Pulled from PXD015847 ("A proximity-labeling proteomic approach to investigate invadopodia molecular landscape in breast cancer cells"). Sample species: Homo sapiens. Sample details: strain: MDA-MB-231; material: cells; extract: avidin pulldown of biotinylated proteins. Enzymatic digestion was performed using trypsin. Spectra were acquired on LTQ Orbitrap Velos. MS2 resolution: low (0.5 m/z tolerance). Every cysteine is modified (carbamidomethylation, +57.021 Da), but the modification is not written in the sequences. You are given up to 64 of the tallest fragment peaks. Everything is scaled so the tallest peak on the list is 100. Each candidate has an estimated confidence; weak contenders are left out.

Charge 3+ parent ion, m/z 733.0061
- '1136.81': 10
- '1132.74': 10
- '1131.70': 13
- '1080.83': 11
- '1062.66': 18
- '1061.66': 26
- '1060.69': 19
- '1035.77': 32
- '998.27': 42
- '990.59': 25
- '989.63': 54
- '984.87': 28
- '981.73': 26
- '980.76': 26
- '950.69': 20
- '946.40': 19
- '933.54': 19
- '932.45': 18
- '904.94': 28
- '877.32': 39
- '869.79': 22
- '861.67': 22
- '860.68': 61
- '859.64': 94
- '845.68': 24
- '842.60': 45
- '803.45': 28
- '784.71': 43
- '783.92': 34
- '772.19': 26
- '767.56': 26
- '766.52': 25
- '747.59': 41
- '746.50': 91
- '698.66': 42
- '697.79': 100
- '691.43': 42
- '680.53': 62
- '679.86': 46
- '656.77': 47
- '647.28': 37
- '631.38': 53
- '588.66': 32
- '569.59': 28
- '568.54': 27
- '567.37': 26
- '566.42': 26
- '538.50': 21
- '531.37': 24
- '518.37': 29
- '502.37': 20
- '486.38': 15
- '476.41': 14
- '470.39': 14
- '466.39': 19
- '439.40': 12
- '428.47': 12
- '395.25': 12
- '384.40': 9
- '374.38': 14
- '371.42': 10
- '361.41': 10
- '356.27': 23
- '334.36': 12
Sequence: not identified
Measured neutral mass: 2195.996 Da